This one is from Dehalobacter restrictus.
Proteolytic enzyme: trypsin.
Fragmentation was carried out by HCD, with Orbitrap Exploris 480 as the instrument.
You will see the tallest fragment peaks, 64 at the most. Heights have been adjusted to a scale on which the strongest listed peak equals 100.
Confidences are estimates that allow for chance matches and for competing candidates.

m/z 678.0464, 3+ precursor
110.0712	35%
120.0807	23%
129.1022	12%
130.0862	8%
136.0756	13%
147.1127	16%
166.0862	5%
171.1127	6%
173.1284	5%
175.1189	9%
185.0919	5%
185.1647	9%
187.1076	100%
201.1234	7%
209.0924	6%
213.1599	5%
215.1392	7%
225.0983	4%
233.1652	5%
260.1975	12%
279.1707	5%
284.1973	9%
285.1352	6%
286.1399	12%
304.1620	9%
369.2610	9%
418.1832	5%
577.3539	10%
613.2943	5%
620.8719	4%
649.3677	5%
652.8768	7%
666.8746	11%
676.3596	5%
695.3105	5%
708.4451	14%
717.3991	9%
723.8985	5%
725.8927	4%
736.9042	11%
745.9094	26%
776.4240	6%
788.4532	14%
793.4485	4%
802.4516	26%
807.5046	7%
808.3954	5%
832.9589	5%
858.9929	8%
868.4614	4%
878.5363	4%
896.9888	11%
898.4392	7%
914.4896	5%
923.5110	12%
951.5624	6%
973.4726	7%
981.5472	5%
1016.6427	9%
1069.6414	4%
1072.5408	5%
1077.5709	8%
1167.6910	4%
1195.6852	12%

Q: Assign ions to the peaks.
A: 110.0712 -> imm(H); 120.0807 -> b2-NH3²⁺; 171.1127 -> internal GL; 185.1647 -> internal VI-CO; 187.1076 -> y2; 213.1599 -> internal VI; 284.1973 -> internal GLL; 285.1352 -> internal FH; 369.2610 -> b3; 666.8746 -> b12²⁺; 708.4451 -> b6; 717.3991 -> b13²⁺; 736.9042 -> b14-H2O²⁺; 745.9094 -> b14²⁺; 793.4485 -> b15-H2O²⁺; 802.4516 -> b15²⁺; 807.5046 -> b7; 858.9929 -> b16²⁺; 923.5110 -> b17²⁺; 951.5624 -> b9; 1167.6910 -> a11; 1195.6852 -> b11

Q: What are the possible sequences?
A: RVIPLEVSGPFHTGLLEPA (very strong, 99%)

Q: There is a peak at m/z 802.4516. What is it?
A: The peak at m/z 802.4516 belongs to b15²⁺, i.e. the first 15 residues (RVIPLEVSGPFHTGL), charge 2+.

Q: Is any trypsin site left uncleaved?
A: 1 missed, following R1.